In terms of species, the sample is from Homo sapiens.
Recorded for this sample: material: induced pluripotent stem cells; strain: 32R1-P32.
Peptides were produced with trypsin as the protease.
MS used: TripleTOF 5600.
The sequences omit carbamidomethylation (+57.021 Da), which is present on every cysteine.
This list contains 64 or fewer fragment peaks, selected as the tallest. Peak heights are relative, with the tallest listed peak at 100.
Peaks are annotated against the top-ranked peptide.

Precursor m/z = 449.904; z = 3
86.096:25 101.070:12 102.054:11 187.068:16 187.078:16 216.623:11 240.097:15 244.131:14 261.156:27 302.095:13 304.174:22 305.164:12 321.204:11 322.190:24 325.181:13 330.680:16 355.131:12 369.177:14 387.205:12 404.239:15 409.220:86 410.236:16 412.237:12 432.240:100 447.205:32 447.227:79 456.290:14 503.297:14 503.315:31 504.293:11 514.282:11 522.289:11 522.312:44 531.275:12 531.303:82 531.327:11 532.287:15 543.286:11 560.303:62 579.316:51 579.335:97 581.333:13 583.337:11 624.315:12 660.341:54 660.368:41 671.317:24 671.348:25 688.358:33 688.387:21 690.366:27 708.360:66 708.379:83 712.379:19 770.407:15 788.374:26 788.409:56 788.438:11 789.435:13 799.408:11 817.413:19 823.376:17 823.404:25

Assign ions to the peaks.
261.156 y2 +NK | 447.227 y4 +GE | 560.303 y5 +I | 688.358 y6 +Q | 817.413 y7 +E | 304.174 b2 +RF | 432.240 b3 +Q | 216.623 b3²⁺ | 531.303 b4 +V | 660.341 b5 +E | 330.680 b5²⁺ | 788.409 b6 +Q | 244.131 y2-NH3 | 543.286 y5-NH3 | 671.348 y6-NH3 | 799.408 y7-H2O | 514.282 b4-NH3 | 770.407 b6-H2O | 404.239 a3 | 86.096 imm(L/I) | 101.070 imm(Q) | 102.054 imm(E)

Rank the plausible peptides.
RFQVEQIGENK - almost certain

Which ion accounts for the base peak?
It is b3 at m/z 432.240: the first 3 residues (RFQ), charge 1+.

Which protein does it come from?
Microtubule-actin cross-linking factor 1, isoforms 6/7 (MACF1, O94854), residues 3265 to 3275.